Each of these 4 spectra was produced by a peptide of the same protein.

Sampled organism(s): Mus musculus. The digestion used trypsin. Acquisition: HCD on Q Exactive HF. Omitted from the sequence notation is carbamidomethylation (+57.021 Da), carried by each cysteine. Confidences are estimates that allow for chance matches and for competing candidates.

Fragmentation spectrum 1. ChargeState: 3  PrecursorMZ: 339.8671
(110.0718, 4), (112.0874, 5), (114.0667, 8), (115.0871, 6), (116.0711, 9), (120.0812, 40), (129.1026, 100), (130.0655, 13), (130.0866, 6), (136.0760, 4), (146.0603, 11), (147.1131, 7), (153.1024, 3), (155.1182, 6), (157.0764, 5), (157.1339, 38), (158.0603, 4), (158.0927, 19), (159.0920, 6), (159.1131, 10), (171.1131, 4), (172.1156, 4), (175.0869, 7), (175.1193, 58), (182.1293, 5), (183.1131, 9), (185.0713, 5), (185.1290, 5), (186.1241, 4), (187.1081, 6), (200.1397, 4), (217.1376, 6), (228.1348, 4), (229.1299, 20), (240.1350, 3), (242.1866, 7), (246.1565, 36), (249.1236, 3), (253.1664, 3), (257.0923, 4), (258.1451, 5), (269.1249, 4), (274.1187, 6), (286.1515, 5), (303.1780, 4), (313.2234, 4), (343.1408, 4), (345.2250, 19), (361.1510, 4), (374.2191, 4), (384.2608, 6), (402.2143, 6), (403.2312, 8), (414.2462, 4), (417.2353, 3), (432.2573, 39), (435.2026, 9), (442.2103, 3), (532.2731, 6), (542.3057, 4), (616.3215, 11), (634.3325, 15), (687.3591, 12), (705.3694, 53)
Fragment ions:
112.0874	Imm-R-NH3
157.1339	a2
158.0927	y1-NH3
159.0920	Imm-W
159.1131	internal SV-CO
171.1131	internal VA
175.1193	y1
185.1290	b2
187.1081	internal SV
200.1397	internal KA
229.1299	y2-NH3
240.1350	internal SVA-H2O
242.1866	internal LK
246.1565	y2
258.1451	internal SVA
274.1187	internal AW(+15.99)
313.2234	b3
343.1408	internal AW(+15.99)S-H2O
345.2250	y3
361.1510	internal AW(+15.99)S
384.2608	b4
402.2143	internal KAW(+15.99)
414.2462	y4-H2O
417.2353	y7++
432.2573	y4
616.3215	y5-H2O
634.3325	y5
687.3591	y6-H2O
705.3694	y6
Assignment: ALKAW(+15.99)SVAR
How sure: fairly high, 90%

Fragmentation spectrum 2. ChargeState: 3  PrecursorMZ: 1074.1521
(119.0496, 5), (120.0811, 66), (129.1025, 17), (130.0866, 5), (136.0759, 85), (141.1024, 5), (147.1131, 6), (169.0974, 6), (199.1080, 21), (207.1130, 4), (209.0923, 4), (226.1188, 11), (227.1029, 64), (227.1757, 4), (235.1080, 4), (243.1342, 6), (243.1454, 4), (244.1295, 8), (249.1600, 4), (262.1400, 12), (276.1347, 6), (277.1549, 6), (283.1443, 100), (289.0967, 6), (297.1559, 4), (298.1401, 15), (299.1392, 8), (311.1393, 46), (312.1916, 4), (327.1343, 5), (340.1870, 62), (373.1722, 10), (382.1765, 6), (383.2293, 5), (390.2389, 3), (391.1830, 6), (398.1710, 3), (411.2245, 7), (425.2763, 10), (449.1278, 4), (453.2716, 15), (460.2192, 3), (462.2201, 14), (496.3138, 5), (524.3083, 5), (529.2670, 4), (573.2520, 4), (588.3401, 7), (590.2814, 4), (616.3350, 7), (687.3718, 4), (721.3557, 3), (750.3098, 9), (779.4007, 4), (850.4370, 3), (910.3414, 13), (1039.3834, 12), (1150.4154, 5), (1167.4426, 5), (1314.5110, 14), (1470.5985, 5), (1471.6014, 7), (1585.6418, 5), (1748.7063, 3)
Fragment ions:
120.0811	Imm-F
129.1025	y1-H2O
130.0866	y1-NH3
136.0759	Imm-Y
141.1024	internal AP-CO
147.1131	y1
169.0974	internal AP
199.1080	internal PE-CO
207.1130	internal YA-CO
209.0923	internal PE-H2O
227.1029	internal PE
227.1757	internal LL
235.1080	internal YA
243.1342	internal EL
243.1454	internal NK
244.1295	y2-H2O
249.1600	internal LY-CO
262.1400	y2
276.1347	internal FQ
277.1549	internal LY
283.1443	a2
289.0967	internal CQ
298.1401	internal APE
299.1392	internal YY-CO
311.1393	b2
327.1343	internal YY
340.1870	internal PEL
373.1722	y3-H2O
382.1765	b3
390.2389	internal LLY
391.1830	y3
398.1710	internal YYA
411.2245	internal APEL
449.1278	internal CCQ
453.2716	internal PELL
462.2201	y4
573.2520	y5-NH3
590.2814	y5
616.3350	internal PELLY
721.3557	b6
750.3098	y6
779.4007	internal PELLYY
910.3414	y7
1039.3834	y8
1150.4154	y9-NH3
1167.4426	y9
1314.5110	y10
1470.5985	y12
1471.6014	y12 iso1
Assignment: FYAPELLYYANKYNGVFQECCQAEDK
How sure: high, 99%

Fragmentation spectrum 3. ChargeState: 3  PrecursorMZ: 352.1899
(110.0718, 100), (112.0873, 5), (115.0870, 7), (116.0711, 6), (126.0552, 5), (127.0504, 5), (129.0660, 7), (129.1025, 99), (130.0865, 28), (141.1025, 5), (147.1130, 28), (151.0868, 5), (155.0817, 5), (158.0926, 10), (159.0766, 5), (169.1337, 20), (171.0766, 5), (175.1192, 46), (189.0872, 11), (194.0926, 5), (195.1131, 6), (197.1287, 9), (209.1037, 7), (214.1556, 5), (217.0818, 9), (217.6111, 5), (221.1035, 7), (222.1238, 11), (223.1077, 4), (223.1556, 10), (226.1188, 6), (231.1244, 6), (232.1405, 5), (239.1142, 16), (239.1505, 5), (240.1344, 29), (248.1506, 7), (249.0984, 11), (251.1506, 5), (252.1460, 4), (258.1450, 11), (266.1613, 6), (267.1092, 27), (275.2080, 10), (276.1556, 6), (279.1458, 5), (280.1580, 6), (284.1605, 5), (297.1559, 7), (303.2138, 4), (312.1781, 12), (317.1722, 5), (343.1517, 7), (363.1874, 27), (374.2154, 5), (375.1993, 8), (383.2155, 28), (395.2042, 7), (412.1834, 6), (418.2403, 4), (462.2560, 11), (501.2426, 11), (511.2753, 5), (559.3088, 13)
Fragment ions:
110.0718	Imm-H
129.1025	y1-H2O
130.0865	y1-NH3
147.1130	y1
239.1142	a2
249.0984	b2-H2O
258.1450	y2-H2O
267.1092	b2
276.1556	y2
280.1580	y5++
284.1605	internal PVS
297.1559	b5++
363.1874	y3
395.2042	b3
462.2560	y4
559.3088	y5
Assignment: HEKTPVSEK
How sure: high, 99%

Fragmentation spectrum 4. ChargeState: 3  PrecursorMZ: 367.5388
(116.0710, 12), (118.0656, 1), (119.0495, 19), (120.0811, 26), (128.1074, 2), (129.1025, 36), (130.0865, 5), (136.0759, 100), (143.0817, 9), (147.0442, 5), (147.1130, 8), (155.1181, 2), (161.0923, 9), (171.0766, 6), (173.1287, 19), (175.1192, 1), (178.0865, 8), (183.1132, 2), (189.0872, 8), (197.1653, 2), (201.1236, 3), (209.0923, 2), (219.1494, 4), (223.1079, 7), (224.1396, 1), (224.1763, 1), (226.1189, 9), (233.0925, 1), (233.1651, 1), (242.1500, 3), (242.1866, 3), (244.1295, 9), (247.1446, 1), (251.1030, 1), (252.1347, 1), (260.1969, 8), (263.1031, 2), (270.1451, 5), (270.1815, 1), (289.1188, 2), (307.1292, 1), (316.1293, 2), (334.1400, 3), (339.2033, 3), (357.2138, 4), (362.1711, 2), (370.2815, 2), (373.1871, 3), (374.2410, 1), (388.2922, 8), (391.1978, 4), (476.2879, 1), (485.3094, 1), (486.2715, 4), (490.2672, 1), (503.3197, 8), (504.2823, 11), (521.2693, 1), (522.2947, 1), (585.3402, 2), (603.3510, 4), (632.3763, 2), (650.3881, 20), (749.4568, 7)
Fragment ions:
120.0811	Imm-F
129.1025	y1-H2O
130.0865	y1-NH3
136.0759	Imm-Y
147.1130	y1
161.0923	internal ST-CO
171.0766	internal ST-H2O
173.1287	internal TV-CO
183.1132	internal TV-H2O
189.0872	internal ST
201.1236	internal TV
219.1494	internal VF-CO
223.1079	a2
233.0925	b2-H2O
242.1866	y2-H2O
244.1295	internal DK
247.1446	internal VF
251.1030	b2
260.1969	y2
263.1031	internal FD
334.1400	b3-H2O
357.2138	internal DKL
362.1711	internal VFD
370.2815	y3-H2O
388.2922	y3
391.1978	internal FDK
485.3094	y4-H2O
490.2672	internal VFDK
503.3197	y4
504.2823	internal FDKL
632.3763	y5-H2O
650.3881	y5
749.4568	y6
Assignment: YSTVFDKLK
How sure: high, 99%

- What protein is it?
  Albumin (ALB, P02769, Bos taurus).

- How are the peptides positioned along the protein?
  FYAPELLYYANKYNGVFQECCQAEDK (172-197), ALKAWSVAR (233-241), YSTVFDKLK (393-401), HEKTPVSEK (487-495).

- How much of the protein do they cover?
  In residues: 53 of 607, or 9%.